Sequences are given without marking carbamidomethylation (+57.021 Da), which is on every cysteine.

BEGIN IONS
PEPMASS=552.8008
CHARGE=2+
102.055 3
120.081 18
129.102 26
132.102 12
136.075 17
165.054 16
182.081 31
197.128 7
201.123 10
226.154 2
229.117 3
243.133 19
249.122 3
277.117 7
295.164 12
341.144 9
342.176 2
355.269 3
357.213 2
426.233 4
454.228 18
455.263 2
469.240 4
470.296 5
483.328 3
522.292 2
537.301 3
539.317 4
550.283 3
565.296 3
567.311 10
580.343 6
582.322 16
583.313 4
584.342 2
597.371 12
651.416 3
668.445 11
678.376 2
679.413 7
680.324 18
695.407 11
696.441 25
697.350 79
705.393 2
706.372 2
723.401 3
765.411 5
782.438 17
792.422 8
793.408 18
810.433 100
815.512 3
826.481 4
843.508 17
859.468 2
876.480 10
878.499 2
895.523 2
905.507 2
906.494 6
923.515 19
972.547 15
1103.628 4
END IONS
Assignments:
| m/z | ion |
|---|---|
| 182.081 | y1 |
| 295.164 | y2 |
| 522.292 | y4 |
| 876.480 | y7 |
| 229.117 | b2 |
| 357.213 | b3 |
| 583.313 | b5 |
| 697.350 | b6 |
| 810.433 | b7 |
| 923.515 | b8 |
| 972.547 | y8-NH3 |
| 565.296 | b5-H2O |
| 680.324 | b6-NH3 |
| 792.422 | b7-H2O |
| 793.408 | b7-NH3 |
| 905.507 | b8-H2O |
| 906.494 | b8-NH3 |
| 201.123 | a2 |
| 782.438 | a7 |
| 895.523 | a8 |
| 226.154 | internal-KP |
| 341.144 | internal-PEN |
| 454.228 | internal-PENI |
| 469.240 | internal-KPEN |
| 567.311 | internal-PENIL |
| 102.055 | immonium E |
| 136.075 | immonium Y |
Matches:
#1 DLKPENILY | tentative
#2 DLKPENLLY | tentative

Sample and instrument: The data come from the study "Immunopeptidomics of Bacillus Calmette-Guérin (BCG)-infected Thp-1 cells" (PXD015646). Sample details: organism: Homo sapiens infected with Mycobacterium bovis BCG; strain: THP-1; material: macrophage-like cells (PMA-differentiated); treatment: infection with BCG-GFP; extract: HLA class I-bound peptides (W6/32 immunoprecipitation); fraction: pooled even HPLC fractions. Which protease was used? None; the peptides were measured undigested. The peptides were measured on Orbitrap Fusion Lumos.